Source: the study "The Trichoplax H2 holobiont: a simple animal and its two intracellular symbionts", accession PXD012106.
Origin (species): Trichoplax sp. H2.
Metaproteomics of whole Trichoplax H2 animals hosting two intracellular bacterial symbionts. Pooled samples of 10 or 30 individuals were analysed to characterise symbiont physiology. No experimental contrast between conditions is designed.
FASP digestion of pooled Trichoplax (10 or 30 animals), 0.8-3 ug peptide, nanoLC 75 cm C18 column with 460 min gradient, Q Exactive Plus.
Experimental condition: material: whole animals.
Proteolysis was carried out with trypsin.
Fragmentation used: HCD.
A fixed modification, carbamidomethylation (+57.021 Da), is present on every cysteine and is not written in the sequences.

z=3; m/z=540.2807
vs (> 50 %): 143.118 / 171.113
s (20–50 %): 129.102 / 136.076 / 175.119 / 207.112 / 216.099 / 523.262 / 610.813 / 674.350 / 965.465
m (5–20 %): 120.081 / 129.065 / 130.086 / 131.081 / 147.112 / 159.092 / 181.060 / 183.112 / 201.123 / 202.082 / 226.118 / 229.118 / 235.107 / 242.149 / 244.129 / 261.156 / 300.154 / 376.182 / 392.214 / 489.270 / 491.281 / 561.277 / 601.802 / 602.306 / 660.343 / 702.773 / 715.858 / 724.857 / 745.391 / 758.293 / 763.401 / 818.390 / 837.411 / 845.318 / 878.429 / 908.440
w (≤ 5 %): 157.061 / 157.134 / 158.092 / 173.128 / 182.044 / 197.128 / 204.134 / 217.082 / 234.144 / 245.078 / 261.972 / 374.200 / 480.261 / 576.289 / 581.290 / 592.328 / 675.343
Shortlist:
- GIEVVDKDGNTVGTSK: confident, 99%
Mods: none; Theoretical neutral mass: 1617.8210 Da; Precursor error: -0.4 ppm; Bond coverage: 11 of 15; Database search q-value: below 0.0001; Neutral mass: 1617.820 Da; Stretches of unproven order: G1-I2, D6-K7, G9-N10, G13-T14
Fragment assignments: 129.102: y1-H2O+, 130.086: y1-NH3+, 143.118: a2+, 147.112: y1+, 159.092: y3-H2O++, 171.113: b2+, 173.128: int TV-CO, 183.112: int TV-H2O, 201.123: int TV, 216.099: int NT, 229.118: int EV, 234.144: y2+, 244.129: int DK, 300.154: b3+, 374.200: y4-H2O+, 392.214: y4+, 491.281: y5+, 561.277: y11++, 592.328: y6+, 601.802: y12-H2O++, 602.306: y12-H2O++ isotope, 610.813: y12++, 660.343: y13++, 715.858: y14-H2O++, 724.857: y14++, 745.391: y8-H2O+, 763.401: y8+, 878.429: y9+